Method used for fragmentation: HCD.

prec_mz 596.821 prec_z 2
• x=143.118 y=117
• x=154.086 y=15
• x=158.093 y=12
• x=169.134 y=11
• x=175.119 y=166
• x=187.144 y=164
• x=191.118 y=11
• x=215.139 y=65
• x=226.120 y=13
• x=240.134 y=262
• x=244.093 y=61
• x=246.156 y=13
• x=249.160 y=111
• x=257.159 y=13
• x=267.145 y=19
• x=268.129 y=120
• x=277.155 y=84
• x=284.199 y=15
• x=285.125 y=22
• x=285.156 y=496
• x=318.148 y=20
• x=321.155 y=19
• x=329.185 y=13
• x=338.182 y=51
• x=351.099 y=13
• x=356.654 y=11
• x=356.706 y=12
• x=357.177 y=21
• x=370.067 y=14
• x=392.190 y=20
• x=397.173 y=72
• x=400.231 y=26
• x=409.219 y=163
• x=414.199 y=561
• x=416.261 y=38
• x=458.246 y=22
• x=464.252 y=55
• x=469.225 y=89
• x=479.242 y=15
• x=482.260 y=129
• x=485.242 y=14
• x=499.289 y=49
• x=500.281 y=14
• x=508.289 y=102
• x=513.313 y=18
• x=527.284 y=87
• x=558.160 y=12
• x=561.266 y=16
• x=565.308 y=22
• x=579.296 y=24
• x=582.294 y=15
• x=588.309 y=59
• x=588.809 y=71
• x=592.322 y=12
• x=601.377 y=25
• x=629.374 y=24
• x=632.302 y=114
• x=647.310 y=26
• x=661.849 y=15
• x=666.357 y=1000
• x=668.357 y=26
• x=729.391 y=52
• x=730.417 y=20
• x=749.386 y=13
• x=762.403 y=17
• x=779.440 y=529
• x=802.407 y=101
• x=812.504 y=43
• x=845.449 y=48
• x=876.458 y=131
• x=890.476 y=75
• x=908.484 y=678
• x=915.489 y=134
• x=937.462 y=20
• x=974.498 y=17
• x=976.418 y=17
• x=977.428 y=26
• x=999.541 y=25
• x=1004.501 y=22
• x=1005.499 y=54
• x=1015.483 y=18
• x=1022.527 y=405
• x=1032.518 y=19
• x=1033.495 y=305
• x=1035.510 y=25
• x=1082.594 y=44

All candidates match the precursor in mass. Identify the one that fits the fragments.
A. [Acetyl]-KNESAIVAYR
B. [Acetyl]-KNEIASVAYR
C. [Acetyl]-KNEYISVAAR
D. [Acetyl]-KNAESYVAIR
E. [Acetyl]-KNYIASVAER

B, which is [Acetyl]-KNEIASVAYR.

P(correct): 0.95
Peak identities:
666.36 → y6
908.48 → y8
414.20 → b3
779.44 → y7
285.16 → b2
1022.53 → y9
175.12 → y1
409.22 → y3
268.13 → b2-NH3
143.12 → a1
508.29 → y4
527.28 → b4
890.48 → y8-H2O
397.17 → b3-NH3
588.81 → precursor-NH3++ isotope
244.09 → NE internal
588.31 → precursor-NH3++
1005.50 → y9-NH3
338.18 → y2
499.29 → a4
357.18 → NEI internal
392.19 → y3-NH3
321.16 → y2-NH3
267.15 → b2-H2O
257.16 → a2
329.19 → ASVA internal
158.09 → y1-NH3